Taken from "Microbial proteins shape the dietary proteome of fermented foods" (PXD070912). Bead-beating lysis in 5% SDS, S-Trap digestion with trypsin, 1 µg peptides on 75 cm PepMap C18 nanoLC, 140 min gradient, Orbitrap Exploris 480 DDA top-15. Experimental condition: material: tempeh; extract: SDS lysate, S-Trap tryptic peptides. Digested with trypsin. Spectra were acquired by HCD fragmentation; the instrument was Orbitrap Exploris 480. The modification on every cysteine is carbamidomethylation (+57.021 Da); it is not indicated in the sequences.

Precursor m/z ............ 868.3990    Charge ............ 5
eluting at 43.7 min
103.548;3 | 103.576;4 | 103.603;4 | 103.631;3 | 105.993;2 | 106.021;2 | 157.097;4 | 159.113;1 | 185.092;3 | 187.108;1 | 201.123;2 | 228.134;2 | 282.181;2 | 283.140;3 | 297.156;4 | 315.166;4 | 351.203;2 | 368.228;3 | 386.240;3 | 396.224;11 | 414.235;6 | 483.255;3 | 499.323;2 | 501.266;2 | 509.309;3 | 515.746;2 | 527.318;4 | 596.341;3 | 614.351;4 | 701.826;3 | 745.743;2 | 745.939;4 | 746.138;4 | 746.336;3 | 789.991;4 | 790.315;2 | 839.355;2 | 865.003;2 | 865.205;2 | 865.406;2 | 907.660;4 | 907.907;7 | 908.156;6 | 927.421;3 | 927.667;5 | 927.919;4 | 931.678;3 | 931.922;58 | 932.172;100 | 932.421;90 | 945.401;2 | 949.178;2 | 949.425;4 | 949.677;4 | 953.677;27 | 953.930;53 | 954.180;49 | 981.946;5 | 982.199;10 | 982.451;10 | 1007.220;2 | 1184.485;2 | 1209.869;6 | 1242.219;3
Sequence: GGLSVISPPTEEQQQRPEEEEKPDCDEKDKHCQSQSR [probable, 90%]
Precursor error: +0.6 ppm
Cleavages seen: 10 of 36
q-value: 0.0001
Precursor neutral mass: 4336.959 Da
Order taken from the database: G1-L3, P9-K22, P23-D24, C25-D26, E27-D29, K30-R37
Ions assigned: 515.75: y8(2+) | 701.83: y11(2+) | 839.36: y13(2+) | 945.40: y15(2+) | 1209.87: y29(3+) | 1242.22: y30(3+) | 228.13: b3 | 315.17: b4 | 414.24: b5 | 527.32: b6 | 614.35: b7 | 297.16: b4-H2O | 396.22: b5-H2O | 509.31: b6-H2O | 596.34: b7-H2O | 386.24: a5 | 499.32: a6